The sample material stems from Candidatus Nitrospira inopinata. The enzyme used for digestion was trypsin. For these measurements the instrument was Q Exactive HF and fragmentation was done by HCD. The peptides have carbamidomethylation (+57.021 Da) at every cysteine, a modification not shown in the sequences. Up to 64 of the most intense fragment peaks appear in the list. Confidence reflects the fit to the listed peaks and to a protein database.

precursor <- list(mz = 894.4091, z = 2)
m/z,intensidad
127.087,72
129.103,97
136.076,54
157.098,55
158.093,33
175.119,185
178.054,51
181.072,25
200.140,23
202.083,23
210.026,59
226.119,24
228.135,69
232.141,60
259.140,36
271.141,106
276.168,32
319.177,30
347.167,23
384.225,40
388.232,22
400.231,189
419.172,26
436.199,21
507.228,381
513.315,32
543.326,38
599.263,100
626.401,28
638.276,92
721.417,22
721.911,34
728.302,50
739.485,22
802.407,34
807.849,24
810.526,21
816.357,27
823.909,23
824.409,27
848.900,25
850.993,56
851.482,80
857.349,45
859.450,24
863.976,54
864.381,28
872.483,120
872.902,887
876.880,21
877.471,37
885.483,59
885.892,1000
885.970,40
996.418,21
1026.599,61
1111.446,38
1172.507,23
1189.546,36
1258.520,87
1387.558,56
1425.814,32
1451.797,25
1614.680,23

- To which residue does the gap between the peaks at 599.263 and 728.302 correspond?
  The match is glutamate (E): gap 129.039, residue mass 129.043.

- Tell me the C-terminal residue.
  R (arginine).

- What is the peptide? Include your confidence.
  [+43.0058]-LNLEFDREEYCTR - 90%

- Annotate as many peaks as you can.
  parent-17(2+) = 885.892; y7(2+) = 507.228; y1 = 175.119; b2 = 271.141; y4 = 599.263; a1 = 129.103; y9(2+) = 638.276; y9-17 = 1258.520; int NL = 228.135; y10-17 = 1387.558; b1 = 157.098; Y immonium = 136.076; y5 = 728.302; y6 = 857.349; b3 = 384.225; y8-17 = 1111.446; y2-17 = 259.140; b9 = 1189.546; y1-17 = 158.093; y2 = 276.168; y12(2+) = 816.357; y3-17 = 419.172; y12-17(2+) = 807.849; int NL-28 = 200.140; y12-17 = 1614.680; y3 = 436.199; y7-17 = 996.418

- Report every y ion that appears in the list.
  y1, y2, y3, y4, y5, y6, y7, y9 and y12.

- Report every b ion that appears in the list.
  b1, b2, b3 and b9.

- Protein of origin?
  Transcription termination factor Rho (rho, A0A0S4KMY4), residues 153 to 165.